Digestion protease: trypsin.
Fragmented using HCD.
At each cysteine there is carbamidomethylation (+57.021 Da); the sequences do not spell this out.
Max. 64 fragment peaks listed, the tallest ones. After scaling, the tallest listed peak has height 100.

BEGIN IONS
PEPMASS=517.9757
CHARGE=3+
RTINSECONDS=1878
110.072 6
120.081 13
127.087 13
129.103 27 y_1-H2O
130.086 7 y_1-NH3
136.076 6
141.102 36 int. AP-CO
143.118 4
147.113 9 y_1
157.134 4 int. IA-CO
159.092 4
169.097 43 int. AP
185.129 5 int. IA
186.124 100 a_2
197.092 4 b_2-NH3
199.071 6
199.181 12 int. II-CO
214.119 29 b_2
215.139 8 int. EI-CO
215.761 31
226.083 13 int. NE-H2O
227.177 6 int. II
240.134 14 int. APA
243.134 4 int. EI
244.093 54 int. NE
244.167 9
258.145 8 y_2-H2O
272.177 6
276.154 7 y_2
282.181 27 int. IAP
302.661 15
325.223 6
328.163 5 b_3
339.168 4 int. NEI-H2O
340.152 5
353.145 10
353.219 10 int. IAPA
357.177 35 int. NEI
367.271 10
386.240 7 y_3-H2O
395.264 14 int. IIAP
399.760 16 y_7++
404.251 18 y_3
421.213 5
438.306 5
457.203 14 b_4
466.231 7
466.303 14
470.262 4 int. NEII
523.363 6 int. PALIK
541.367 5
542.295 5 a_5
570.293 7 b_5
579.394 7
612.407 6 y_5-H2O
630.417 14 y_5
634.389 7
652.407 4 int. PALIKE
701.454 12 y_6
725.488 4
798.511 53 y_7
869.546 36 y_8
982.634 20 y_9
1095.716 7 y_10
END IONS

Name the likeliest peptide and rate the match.
1. NVNEIIAPALIKEK	0.99

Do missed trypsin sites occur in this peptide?
1 missed: after K12.